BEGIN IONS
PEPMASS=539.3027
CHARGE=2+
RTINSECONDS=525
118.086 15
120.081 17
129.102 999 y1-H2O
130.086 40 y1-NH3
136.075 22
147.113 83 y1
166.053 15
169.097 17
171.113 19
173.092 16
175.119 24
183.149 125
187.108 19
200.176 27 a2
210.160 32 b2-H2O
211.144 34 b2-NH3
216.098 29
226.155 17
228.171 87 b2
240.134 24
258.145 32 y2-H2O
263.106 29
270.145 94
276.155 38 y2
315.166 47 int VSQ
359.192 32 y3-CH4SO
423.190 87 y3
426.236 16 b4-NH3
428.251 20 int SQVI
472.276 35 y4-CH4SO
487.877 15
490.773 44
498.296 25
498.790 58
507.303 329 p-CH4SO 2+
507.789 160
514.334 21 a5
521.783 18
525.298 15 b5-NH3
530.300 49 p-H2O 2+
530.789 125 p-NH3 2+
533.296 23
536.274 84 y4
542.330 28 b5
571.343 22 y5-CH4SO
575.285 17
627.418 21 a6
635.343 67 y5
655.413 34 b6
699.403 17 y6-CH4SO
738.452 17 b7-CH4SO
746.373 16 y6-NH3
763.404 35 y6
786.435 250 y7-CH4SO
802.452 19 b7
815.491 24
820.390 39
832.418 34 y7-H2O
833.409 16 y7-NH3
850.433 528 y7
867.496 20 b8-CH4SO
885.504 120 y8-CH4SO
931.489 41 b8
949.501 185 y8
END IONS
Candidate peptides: {"KVSQVIM(ox)EK": "very strong, 99%"}
Formula: C46H84N12O15S; Calculated mass: 1076.5900 Da; Precursor mass error: +0.8 ppm; Bonds covered: 8 of 8; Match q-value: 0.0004; Protein's organism: Homo sapiens; Measured neutral mass: 1076.591 Da; Order not shown by the fragments: none

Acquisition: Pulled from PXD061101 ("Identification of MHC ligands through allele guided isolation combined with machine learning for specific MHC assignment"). The specimen is from Homo sapiens. Conditions of this sample: strain: LP-1; material: cell line MHC class I immunopeptides; extract: sequential acetonitrile elution (mix). Take into account that no protease digestion was applied to these peptides. Instrument: Q Exactive; fragmentation: HCD.